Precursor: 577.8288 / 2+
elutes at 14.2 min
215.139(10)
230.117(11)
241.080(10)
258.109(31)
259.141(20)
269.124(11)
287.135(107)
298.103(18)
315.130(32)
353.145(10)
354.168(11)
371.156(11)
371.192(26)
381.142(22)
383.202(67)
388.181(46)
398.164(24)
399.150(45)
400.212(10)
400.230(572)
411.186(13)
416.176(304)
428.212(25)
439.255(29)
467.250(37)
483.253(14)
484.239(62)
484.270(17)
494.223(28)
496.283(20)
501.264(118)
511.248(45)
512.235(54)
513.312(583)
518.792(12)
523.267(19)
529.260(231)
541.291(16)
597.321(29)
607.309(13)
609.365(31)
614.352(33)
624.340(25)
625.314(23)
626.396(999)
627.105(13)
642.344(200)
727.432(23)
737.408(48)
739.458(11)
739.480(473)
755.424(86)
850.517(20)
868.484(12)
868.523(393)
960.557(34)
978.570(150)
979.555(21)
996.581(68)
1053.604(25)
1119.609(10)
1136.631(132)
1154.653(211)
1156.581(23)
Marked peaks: 400.230 y3 +PQR; 513.312 y4 +L; 626.396 y5 +I; 739.480 y6 +I; 868.523 y7 +E; 996.581 y8 +Q; 1053.604 y9 +G; 287.135 b3 +TGQ; 416.176 b4 +E; 529.260 b5 +I; 642.344 b6 +I; 755.424 b7 +L; 383.202 y3-NH3; 496.283 y4-NH3; 609.365 y5-NH3; 850.517 y7-H2O; 978.570 y8-H2O; 979.555 y8-NH3; 518.792 y9-NH3++; 269.124 b3-H2O; 398.164 b4-H2O; 399.150 b4-NH3; 511.248 b5-H2O; 512.235 b5-NH3; 625.314 b6-NH3; 259.141 a3; 388.181 a4; 501.264 a5; 614.352 a6; 727.432 a7; 1154.653 p; 258.109 int. QE; 315.130 int. GQE; 371.192 int. QEI; 428.212 int. GQEI
Proposed sequence: TGQEIILPQR, firm
Modified residues: none; Molecular formula: C50H87N15O16; Calculated mass: 1153.6455 Da; Matched intensity: 88%; Bond coverage: 7 of 9; Measured neutral mass: 1153.643 Da; Residues whose order the peaks leave open: P8-R10

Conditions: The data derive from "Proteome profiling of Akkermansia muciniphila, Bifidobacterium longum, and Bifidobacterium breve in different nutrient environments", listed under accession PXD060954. Material from Akkermansia muciniphila ATCC BAA-835 was analysed. Conditions of this sample: strain: ATCC BAA-835; treatment: monoculture; medium: BHI base medium; material: cell pellet; time: 24 h. Protease used: trypsin. Data were collected on timsTOF Pro.